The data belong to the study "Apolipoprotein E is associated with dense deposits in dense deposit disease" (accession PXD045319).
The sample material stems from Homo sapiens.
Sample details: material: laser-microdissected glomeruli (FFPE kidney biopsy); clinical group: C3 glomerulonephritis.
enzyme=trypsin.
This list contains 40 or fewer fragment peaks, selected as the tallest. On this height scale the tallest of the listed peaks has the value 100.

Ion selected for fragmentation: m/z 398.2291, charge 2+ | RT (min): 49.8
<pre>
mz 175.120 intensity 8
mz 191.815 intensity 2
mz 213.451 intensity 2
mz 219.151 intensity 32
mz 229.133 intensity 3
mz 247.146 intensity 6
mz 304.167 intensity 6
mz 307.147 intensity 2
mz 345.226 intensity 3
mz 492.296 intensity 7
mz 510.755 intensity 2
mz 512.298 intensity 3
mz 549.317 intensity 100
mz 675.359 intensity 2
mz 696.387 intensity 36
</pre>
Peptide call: VFGFVAR
Confidence: almost certain
Monoisotopic mass: 794.4439 Da; Precursor error: -0.3 ppm; Matched intensity: 94%; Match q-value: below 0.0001; Protein: Tensin-3 (TNS3, Q68CZ2); Protein's organism: Homo sapiens
Assigned peaks:
<pre>
mz 175.120 intensity 8 (y1)
mz 191.815 intensity 2 (?)
mz 213.451 intensity 2 (?)
mz 219.151 intensity 32 (a2)
mz 229.133 intensity 3 (b2-H2O)
mz 247.146 intensity 6 (b2)
mz 304.167 intensity 6 (b3)
mz 307.147 intensity 2 (?)
mz 345.226 intensity 3 (y3)
mz 492.296 intensity 7 (y4)
mz 510.755 intensity 2 (?)
mz 512.298 intensity 3 (?)
mz 549.317 intensity 100 (y5)
mz 675.359 intensity 2 (?)
mz 696.387 intensity 36 (y6)
</pre>